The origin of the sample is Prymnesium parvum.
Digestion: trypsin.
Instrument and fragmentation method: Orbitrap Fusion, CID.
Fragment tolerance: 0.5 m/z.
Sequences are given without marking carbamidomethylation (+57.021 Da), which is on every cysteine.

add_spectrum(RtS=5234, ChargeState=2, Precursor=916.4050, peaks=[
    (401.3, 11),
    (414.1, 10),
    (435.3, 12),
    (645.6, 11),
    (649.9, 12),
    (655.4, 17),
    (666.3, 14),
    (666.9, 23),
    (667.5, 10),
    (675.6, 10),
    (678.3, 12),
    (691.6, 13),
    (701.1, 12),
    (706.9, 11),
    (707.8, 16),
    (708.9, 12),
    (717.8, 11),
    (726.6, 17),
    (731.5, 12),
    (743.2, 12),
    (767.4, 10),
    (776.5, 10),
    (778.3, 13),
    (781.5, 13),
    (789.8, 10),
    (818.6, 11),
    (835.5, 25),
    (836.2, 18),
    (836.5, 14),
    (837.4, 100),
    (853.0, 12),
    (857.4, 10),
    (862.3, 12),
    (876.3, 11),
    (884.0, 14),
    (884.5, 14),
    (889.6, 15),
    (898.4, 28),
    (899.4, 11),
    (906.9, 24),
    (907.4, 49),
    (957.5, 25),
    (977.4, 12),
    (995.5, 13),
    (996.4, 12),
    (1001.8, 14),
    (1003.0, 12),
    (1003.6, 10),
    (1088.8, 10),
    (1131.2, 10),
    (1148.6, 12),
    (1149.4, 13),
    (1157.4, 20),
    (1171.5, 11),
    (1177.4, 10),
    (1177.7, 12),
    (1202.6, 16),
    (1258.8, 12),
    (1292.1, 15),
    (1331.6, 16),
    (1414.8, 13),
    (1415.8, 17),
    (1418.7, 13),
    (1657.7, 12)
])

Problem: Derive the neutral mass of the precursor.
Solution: Applying (m/z − 1.00728) × 2 yields 1830.795 Da.

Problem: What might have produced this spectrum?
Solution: ASPSASCDVCAAGYFLR, probability 0.99

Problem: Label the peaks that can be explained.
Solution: 414.1 b5, 435.3 y3, 655.4 y5, 666.3 y11^2, 837.4 y15^2, 857.4 b9-H2O, 907.4 p-H2O^2, 957.5 y8, 1171.5 y10, 1177.4 b12, 1331.6 y11, 1418.7 y12, 1657.7 b16

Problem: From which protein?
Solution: TIR domain-containing protein (AB1Y20_005755, A0AB34J0N1), residues 431 to 447.